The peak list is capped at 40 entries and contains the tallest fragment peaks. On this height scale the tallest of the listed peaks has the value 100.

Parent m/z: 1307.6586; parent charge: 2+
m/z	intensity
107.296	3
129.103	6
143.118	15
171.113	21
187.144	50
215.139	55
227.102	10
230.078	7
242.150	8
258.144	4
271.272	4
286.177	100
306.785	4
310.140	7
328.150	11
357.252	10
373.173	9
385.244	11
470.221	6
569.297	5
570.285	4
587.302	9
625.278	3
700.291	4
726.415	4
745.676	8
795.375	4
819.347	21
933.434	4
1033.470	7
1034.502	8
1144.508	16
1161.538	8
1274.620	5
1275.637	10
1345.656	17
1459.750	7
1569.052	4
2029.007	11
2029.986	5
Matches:
1) TIAVSDPETIELAIQTLKEENDNA - high
Calculated monoisotopic mass: 2613.3021 Da
Mass error: +0.2 ppm
Backbone bonds with an ion: 9 of 23
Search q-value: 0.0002
Observed mass: 2613.303 Da
Identified fragments:
143.118: int AV-CO
171.113: int AV
187.144: a2
215.139: b2
227.102: int PE
230.078: int ND
242.150: int IQ
258.144: int KE
286.177: b3
310.140: int PET-H2O
328.150: int PET
357.252: a4
373.173: int AVSD
385.244: b4
569.297: b6-H2O
587.302: b6
819.347: y7
1033.470: y9
1144.508: y10-NH3
1161.538: y10
1274.620: y11
1345.656: y12

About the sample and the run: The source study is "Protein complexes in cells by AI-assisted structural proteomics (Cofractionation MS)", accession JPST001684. The biological source of the sample is Bacillus subtilis subsp. subtilis str. 168. Proteins were digested with trypsin. Instrument | Q Exactive.